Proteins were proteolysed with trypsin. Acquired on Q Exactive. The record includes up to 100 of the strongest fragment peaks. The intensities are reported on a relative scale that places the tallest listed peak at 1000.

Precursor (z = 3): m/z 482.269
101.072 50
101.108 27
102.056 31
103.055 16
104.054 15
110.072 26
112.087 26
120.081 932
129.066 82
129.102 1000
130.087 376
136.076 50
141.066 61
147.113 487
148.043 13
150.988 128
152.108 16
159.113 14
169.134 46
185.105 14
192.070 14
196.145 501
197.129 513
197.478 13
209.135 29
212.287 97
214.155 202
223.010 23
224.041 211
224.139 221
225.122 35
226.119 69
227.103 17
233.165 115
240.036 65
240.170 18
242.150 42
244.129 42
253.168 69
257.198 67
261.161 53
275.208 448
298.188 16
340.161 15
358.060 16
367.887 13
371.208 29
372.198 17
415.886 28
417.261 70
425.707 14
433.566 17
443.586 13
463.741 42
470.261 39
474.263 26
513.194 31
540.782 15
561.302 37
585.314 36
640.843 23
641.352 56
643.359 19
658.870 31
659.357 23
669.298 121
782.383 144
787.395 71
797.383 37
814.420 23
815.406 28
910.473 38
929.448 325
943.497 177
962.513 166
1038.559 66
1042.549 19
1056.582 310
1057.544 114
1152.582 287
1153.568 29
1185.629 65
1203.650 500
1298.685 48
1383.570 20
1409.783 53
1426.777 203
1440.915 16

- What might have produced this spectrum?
  #1 QLFIRPEGNDKK 99%

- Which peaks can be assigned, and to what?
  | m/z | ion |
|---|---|
| 101.072 | a1 |
| 101.108 | imm(K) |
| 102.056 | imm(E) |
| 112.087 | imm(R-NH3) |
| 120.081 | imm(F) |
| 129.102 | y1-H2O |
| 130.087 | y1-NH3 |
| 147.113 | y1 |
| 214.155 | a2 |
| 224.139 | b2-H2O |
| 225.122 | b2-NH3 |
| 227.103 | int PE |
| 233.165 | int LF-CO |
| 242.150 | b2 |
| 244.129 | y4-NH3^2 |
| 257.198 | y2-H2O |
| 261.161 | int LF |
| 275.208 | y2 |
| 371.208 | b3-H2O |
| 417.261 | int FIR |
| 463.741 | y8-NH3^2 |
| 513.194 | int PEGND |
| 561.302 | y5 |
| 640.843 | b11-H2O^2 |
| 658.870 | y11^2 |
| 787.395 | y7 |
| 943.497 | y8 |
| 1056.582 | y9 |
| 1152.582 | b10-H2O |
| 1153.568 | b10-NH3 |
| 1185.629 | y10-H2O |
| 1203.650 | y10 |
| 1298.685 | b11 |

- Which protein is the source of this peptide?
  Phosphoenolpyruvate carboxykinase (ATP) (pckA, P54418), residues 136 to 147.

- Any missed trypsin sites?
  Missed after K11; count 1.

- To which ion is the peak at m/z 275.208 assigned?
  The peak at m/z 275.208 is y2: the last 2 residues (KK), charge 1+.